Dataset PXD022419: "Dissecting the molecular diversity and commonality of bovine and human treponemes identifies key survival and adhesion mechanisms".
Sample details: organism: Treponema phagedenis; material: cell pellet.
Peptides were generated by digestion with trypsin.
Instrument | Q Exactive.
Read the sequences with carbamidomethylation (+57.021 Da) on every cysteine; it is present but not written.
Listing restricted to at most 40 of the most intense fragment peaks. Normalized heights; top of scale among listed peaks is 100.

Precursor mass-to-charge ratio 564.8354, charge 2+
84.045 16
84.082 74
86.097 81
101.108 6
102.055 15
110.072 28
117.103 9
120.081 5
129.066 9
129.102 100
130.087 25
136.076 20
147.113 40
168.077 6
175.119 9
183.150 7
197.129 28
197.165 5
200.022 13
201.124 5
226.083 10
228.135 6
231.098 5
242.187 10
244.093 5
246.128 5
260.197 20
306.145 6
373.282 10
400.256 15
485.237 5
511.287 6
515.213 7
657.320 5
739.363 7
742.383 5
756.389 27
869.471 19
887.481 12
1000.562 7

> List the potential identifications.
KLENDGVILK
Estimated probability: 0.99

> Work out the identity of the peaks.
84.045,imm E-18
84.082,imm K-17
86.097,imm L/I
101.108,a1
102.055,imm E
129.102,y1-18
130.087,y1-17
147.113,y1
242.187,b2
260.197,y2
373.282,y3
657.320,b6
739.363,b7-17
756.389,b7
869.471,b8
887.481,y8
1000.562,y9

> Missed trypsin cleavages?
Cleavage was missed after K1, for a total of 1.

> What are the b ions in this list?
b2, b6, b7 and b8.